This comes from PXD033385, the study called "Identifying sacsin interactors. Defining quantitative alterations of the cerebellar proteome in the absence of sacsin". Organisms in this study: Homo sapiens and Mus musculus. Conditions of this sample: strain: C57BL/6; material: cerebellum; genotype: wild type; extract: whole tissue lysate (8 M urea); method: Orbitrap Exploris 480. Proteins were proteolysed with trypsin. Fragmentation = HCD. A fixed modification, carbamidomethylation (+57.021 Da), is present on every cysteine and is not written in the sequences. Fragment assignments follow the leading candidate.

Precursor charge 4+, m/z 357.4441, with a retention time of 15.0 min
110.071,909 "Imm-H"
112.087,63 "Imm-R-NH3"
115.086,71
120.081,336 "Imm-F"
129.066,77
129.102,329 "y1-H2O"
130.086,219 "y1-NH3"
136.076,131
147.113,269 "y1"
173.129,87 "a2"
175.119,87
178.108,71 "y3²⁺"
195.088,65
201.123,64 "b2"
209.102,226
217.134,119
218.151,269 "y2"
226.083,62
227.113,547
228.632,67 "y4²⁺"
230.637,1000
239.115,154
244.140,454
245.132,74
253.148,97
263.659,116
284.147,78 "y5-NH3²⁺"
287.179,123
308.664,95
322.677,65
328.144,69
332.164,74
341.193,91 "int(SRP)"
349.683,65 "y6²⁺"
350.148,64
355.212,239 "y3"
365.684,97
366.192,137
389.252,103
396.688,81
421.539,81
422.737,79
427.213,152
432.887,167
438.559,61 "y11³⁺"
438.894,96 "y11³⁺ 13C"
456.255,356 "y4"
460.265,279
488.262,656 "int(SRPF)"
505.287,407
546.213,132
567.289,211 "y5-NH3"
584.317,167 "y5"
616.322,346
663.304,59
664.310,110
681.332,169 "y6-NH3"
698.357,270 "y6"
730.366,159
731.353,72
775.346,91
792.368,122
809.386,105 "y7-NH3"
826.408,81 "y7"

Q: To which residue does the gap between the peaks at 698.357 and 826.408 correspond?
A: Peak-to-peak difference 128.051; matches glutamine (Q), residue mass 128.059.

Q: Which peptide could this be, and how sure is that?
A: LSRPFQNQTHAK - 0.99

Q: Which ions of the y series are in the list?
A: y1, y2, y3, y4, y5, y6, y7 and y11.

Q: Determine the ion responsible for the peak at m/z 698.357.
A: m/z 698.357, ion y6, the last 6 residues (NQTHAK), charge 1+.

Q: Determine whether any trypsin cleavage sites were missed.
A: No missed cleavages.

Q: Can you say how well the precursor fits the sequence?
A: The mass error is -0.3 ppm, as the calculated m/z is 357.4442.